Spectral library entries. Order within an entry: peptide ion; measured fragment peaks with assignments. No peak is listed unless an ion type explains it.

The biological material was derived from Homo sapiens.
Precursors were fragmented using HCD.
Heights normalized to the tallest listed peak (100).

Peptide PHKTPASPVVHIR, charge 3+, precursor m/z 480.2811
70.066	100	immonium P
72.081	26	immonium V
74.060	6	immonium T
84.081	15	immonium K-NH3
86.097	21	immonium L/I
110.071	22	immonium H
141.102	8	PA-CO internal
169.097	12	PA internal
169.133	15	PV-CO internal
175.119	12	y1+
197.128	12	PV internal
207.124	6	a2+
235.118	39	b2+
256.127	5	PAS internal
262.667	8	y4++
266.161	7	HK internal
288.203	7	y2+
351.189	8	b7-H2O++
360.193	8	b7++
360.728	50	y6++
363.215	6	b3+
399.717	6	b8-H2O++
404.246	8	y7++
408.721	10	b8++
425.261	26	y3+
447.927	7	y12+++
458.259	8	b9++
464.260	5	b4+
474.273	6	parent-H2O+++
488.291	9	y9++
524.329	41	y4+
538.811	5	y10++
623.397	15	y5+
720.452	25	y6+
Confidence in the match: very high, 99%